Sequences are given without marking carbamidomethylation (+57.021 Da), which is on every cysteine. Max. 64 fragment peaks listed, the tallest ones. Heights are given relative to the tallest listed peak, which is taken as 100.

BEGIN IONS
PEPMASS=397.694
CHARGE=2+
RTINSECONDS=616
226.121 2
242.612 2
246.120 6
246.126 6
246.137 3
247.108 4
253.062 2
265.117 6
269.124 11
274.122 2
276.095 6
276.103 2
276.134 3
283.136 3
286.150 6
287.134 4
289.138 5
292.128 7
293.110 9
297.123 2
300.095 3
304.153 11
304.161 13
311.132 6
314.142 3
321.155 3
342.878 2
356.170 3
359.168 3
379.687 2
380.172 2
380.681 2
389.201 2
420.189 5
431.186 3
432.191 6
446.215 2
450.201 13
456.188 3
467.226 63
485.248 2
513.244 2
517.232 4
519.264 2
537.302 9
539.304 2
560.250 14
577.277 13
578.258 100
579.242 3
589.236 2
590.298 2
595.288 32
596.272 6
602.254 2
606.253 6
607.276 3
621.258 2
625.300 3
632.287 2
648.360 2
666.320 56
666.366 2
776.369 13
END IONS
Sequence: AGAQYER
Confidence: 60%
Runners-up: AGAYQER (confidence 15%)
Precursor neutral mass: 793.373 Da
Annotation, assuming the first: y2 at 304.16, y3 at 467.23, y4 at 595.29, y5 at 666.32, y2-H2O at 286.15, y2-NH3 at 287.13, y3-NH3 at 450.20, y4-H2O at 577.28, y4-NH3 at 578.26, y4-H2O²⁺ at 289.14, b4-NH3 at 311.13, b6-H2O at 602.25, int. QY at 292.13, int. GAQY at 420.19

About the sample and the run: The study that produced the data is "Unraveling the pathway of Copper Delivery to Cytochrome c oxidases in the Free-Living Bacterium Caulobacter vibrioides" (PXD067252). The specimen is from Caulobacter vibrioides NA1000. The study examines how Caulobacter vibrioides delivers copper to its aa3-type and cbb3-type cytochrome c oxidases, including the roles of the FixI ATPase, the PccA chaperone, CtaG and the outer membrane receptor TccA. Label-free proteomics compared whole-cell proteomes of wild type and Cu-trafficking or oxidase mutants, and of cells grown aerobically or microaerobically in PYE medium. Sample details: strain: NA1000; material: whole cells. The digestion used trypsin. Instrument used: timsTOF Pro.